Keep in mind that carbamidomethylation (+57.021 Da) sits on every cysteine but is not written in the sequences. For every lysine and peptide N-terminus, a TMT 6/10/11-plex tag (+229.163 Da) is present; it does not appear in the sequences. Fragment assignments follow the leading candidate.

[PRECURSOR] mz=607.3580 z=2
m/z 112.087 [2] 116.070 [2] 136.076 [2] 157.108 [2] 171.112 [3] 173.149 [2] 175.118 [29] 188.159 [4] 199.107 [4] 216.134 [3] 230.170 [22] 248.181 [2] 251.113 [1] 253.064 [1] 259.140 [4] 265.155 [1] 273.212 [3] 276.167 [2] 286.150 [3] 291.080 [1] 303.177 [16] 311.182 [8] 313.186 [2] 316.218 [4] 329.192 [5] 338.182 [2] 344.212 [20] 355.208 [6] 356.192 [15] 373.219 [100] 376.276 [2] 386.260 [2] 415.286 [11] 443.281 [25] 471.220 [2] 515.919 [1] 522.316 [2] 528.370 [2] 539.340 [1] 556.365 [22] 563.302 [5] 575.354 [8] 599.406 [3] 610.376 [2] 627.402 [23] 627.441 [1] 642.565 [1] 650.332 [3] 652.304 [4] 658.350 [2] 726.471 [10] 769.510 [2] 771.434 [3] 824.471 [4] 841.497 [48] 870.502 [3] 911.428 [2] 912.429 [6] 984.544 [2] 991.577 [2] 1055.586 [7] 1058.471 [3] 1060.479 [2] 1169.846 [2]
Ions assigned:
| m/z | ion |
|---|---|
| 175.118 | y1 |
| 276.167 | y2 |
| 373.219 | y3 |
| 658.350 | y6 |
| 771.434 | y7 |
| 870.502 | y8 |
| 344.212 | b1 |
| 443.281 | b2 |
| 556.365 | b3 |
| 627.402 | b4 |
| 726.471 | b5 |
| 841.497 | b6 |
| 157.108 | y1-18 |
| 259.140 | y2-17 |
| 355.208 | y3-18 |
| 356.192 | y3-17 |
| 471.220 | y4-17 |
| 539.340 | b3-17 |
| 610.376 | b4-17 |
| 824.471 | b6-17 |
| 316.218 | a1 |
| 415.286 | a2 |
| 528.370 | a3 |
| 599.406 | a4 |
| 171.112 | internal AV |
| 199.107 | internal PT |
| 112.087 | R-17 immonium |
| 230.170 | whole tag |
Putative peptide: NVLAVDPTR
Conf.: 0.99
Elemental formula: C50[13C]4H93N14[15N]O16 | Theoretical neutral mass: 1212.7029 Da | Share of listed intensity explained: 77% | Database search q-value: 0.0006 | Neutral mass: 1212.701 Da

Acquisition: Digestion was done with trypsin. The mass spectrometer used for acquisition was Orbitrap Fusion Lumos.